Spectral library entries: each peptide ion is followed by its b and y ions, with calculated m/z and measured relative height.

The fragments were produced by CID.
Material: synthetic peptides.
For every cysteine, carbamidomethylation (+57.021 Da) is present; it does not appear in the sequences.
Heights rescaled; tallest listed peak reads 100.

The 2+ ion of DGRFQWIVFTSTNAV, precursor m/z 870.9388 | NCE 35
    303.166 | 2 <y3>
    329.157 | 1 <b3>
    404.214 | 2 <y4>
    452.227 | 3 <b7²⁺>
    476.225 | 1 <b4>
    491.246 | 5 <y5>
    501.761 | 1 <b8²⁺>
    575.296 | 4 <b9²⁺>
    592.294 | 10 <y6>
    604.284 | 12 <b5>
    625.819 | 4 <b10²⁺>
    669.336 | 2 <b11²⁺>
    719.859 | 1 <b12²⁺>
    739.362 | 40 <y7>
    776.881 | 7 <b13²⁺>
    784.915 | 1 <y13²⁺>
    790.363 | 13 <b6>
    812.399 | 100 <b14²⁺>
    813.425 | 8 <y14²⁺>
    838.430 | 23 <y8>
    903.447 | 39 <b7>
    951.515 | 5 <y9>
    1002.516 | 68 <b8>
    1137.594 | 5 <y10>
    1149.584 | 32 <b9>
    1250.632 | 20 <b10>
    1265.652 | 1 <y11>
    1337.664 | 4 <b11>
    1412.721 | 1 <y12>
    1438.711 | 4 <b12>
    1552.754 | 1 <b13>
    1625.844 | 1 <y14>

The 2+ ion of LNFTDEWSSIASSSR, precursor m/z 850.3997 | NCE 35
    262.151 | 2 <y2>
    349.183 | 9 <y3>
    354.188 | 1 <y7²⁺>
    375.203 | 6 <b3>
    436.215 | 32 <y4>
    476.250 | 6 <b4>
    507.252 | 100 <y5>
    555.265 | 2 <y10²⁺>
    591.277 | 14 <b5>
    620.336 | 22 <y6>
    663.302 | 1 <y12²⁺>
    707.368 | 30 <y7>
    720.320 | 13 <b6>
    736.836 | 22 <y13²⁺>
    793.858 | 14 <y14²⁺>
    794.400 | 70 <y8>
    906.399 | 16 <b7>
    980.480 | 40 <y9>
    993.431 | 8 <b8>
    1080.463 | 6 <b9>
    1109.522 | 24 <y10>
    1193.547 | 30 <b10>
    1224.549 | 22 <y11>
    1264.584 | 15 <b11>
    1325.597 | 18 <y12>
    1351.616 | 5 <b12>
    1438.649 | 2 <b13>
    1472.665 | 8 <y13>
    1525.681 | 3 <b14>
    1586.708 | 1 <y14>

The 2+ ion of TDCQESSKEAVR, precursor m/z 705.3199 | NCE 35
    217.082 | 1 <b2>
    274.187 | 4 <y2>
    345.201 | 4 <y6²⁺>
    345.224 | 4 <y3>
    377.113 | 4 <b3>
    474.267 | 11 <y4>
    533.211 | 4 <b9²⁺>
    597.283 | 100 <y10²⁺>
    602.362 | 7 <y5>
    634.214 | 14 <b5>
    654.796 | 8 <y11²⁺>
    689.394 | 21 <y6>
    721.246 | 6 <b6>
    776.426 | 30 <y7>
    808.278 | 3 <b7>
    905.469 | 20 <y8>
    936.373 | 2 <b8>
    1033.527 | 6 <y9>
    1065.415 | 6 <b9>
    1136.452 | 1 <b10>
    1193.558 | 2 <y10>
    1235.521 | 3 <b11>

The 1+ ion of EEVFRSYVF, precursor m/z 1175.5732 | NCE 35
    358.161 | 2 <b3>
    515.250 | 4 <y4>
    661.330 | 27 <b5>
    671.351 | 6 <y5>
    748.362 | 8 <b6>
    818.420 | 6 <y6>
    911.426 | 22 <b7>
    917.488 | 100 <y7>
    1010.494 | 80 <b8>
    1046.531 | 45 <y8>

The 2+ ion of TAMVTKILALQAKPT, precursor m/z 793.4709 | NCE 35
    304.133 | 9 <b3>
    345.213 | 10 <y3>
    373.217 | 2 <b7²⁺>
    403.201 | 10 <b4>
    416.250 | 9 <y4>
    421.261 | 1 <y8²⁺>
    465.278 | 1 <b9²⁺>
    504.249 | 9 <b5>
    521.820 | 3 <b10²⁺>
    544.309 | 20 <y5>
    585.849 | 4 <b11²⁺>
    592.374 | 7 <y11²⁺>
    621.368 | 13 <b12²⁺>
    632.344 | 10 <b6>
    641.908 | 7 <y12²⁺>
    657.393 | 30 <y6>
    685.415 | 8 <b13²⁺>
    707.429 | 18 <y13²⁺>
    728.430 | 41 <y7>
    733.942 | 96 <b14²⁺>
    742.947 | 7 <y14²⁺>
    745.428 | 36 <b7>
    841.514 | 31 <y8>
    858.512 | 68 <b8>
    929.549 | 47 <b9>
    954.598 | 35 <y9>
    1042.633 | 75 <b10>
    1082.693 | 18 <y10>
    1170.692 | 45 <b11>
    1183.741 | 24 <y11>
    1241.729 | 82 <b12>
    1282.809 | 4 <y12>
    1369.824 | 100 <b13>
    1413.850 | 1 <y13>
    1466.876 | 1 <b14>

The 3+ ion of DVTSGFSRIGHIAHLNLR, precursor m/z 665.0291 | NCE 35
    201.627 | 1 <y3²⁺>
    215.103 | 3 <b2>
    258.169 | 1 <y4²⁺>
    288.203 | 1 <y2>
    316.150 | 3 <b3>
    326.698 | 5 <y5²⁺>
    362.217 | 6 <y6²⁺>
    402.246 | 3 <y3>
    403.182 | 1 <b4>
    460.204 | 1 <b5>
    482.248 | 1 <b9²⁺>
    487.288 | 3 <y8²⁺>
    510.759 | 1 <b10²⁺>
    515.330 | 10 <y4>
    572.341 | 3 <y10²⁺>
    579.289 | 32 <b11²⁺>
    607.272 | 3 <b6>
    635.831 | 20 <b12²⁺>
    650.391 | 8 <y11²⁺>
    652.389 | 19 <y5>
    671.349 | 3 <b13²⁺>
    693.907 | 12 <y12²⁺>
    694.304 | 12 <b7>
    723.426 | 32 <y6>
    739.879 | 6 <b14²⁺>
    767.442 | 16 <y13²⁺>
    795.952 | 44 <y14²⁺>
    796.421 | 44 <b15²⁺>
    836.510 | 10 <y7>
    839.468 | 68 <y15²⁺>
    850.405 | 3 <b8>
    853.442 | 2 <b16²⁺>
    889.992 | 100 <y16²⁺>
    909.984 | 2 <b17²⁺>
    939.526 | 1 <y17²⁺>
    963.489 | 2 <b9>
    973.569 | 1 <y8>
    1020.511 | 5 <b10>
    1030.590 | 1 <y9>
    1143.675 | 1 <y10>
    1157.570 | 4 <b11>
    1270.654 | 1 <b12>
    1341.691 | 1 <b13>
    1386.808 | 1 <y12>
    1478.750 | 1 <b14>

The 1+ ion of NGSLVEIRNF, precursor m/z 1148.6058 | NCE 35
    436.230 | 8 <y3>
    471.256 | 2 <b5>
    549.314 | 100 <y4>
    600.299 | 4 <b6>
    678.357 | 7 <y5>
    713.383 | 4 <b7>
    777.425 | 7 <y6>
    869.484 | 48 <b8>
    890.509 | 11 <y7>
    977.541 | 17 <y8>
    983.527 | 68 <b9>
    1034.563 | 14 <y9>